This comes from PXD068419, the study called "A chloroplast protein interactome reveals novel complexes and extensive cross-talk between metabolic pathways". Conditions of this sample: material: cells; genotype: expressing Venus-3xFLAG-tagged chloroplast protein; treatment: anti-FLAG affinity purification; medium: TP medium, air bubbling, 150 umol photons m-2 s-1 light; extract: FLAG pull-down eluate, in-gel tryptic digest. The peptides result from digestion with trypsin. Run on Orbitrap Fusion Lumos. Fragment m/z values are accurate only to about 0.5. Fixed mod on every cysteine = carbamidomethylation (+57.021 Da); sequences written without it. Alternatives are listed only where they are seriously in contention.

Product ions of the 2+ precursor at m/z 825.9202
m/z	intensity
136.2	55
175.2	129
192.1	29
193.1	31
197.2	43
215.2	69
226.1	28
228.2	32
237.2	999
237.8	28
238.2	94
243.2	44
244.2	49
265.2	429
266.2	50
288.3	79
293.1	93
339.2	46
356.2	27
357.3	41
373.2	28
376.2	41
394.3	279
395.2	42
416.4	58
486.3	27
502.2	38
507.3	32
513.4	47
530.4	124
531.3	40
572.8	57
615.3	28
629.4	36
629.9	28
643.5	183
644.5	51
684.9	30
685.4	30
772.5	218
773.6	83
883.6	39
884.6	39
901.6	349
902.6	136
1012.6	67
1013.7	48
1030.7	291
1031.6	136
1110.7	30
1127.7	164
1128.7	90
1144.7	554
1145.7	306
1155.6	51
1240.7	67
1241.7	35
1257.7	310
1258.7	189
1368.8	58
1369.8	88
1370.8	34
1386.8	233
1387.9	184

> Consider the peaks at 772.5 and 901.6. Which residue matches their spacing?
The spacing comes out at 129.1. That corresponds to glutamate (E), residue mass 129.0.

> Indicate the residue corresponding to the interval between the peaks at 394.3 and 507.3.
The distance between the peaks is 113.0, which fits the residue mass of leucine or isoleucine (L/I), 113.1.

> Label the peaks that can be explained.
175.2 y1 | 288.3 y2 | 416.4 y3 | 530.4 y4 | 643.5 y5 | 772.5 y6 | 901.6 y7 | 1030.7 y8 | 1144.7 y9 | 572.8 y9++ | 1257.7 y10 | 629.4 y10++ | 1386.8 y11 | 265.2 b2 | 394.3 b3 | 507.3 b4 | 513.4 y4-NH3 | 883.6 y7-H2O | 884.6 y7-NH3 | 1012.6 y8-H2O | 1127.7 y9-NH3 | 1240.7 y10-NH3 | 1368.8 y11-H2O | 1369.8 y11-NH3 | 376.2 b3-H2O | 237.2 a2 | 136.2 immonium Y | 395.2 b3 isotope | 531.3 y4 isotope | 644.5 y5 isotope | 773.6 y6 isotope | 902.6 y7 isotope | 1031.6 y8 isotope | 1128.7 y9-NH3 isotope | 1145.7 y9 isotope | 1241.7 y10-NH3 isotope | 1258.7 y10 isotope | 1370.8 y11-NH3 isotope | 1387.9 y11 isotope

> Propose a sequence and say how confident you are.
TYELNEEEINKLR, probability 0.99

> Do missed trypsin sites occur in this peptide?
1 altogether: after K11.

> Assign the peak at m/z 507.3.
Ion: b4. m/z: 507.3. Corresponds to the first 4 residues (TYEL), charge 1+.

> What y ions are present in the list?
y1, y2, y3, y4, y5, y6, y7, y8, y9, y10 and y11.

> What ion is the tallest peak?
Assignment for m/z 237.2: a2, i.e. the first 2 residues (TY), charge 1+, minus CO.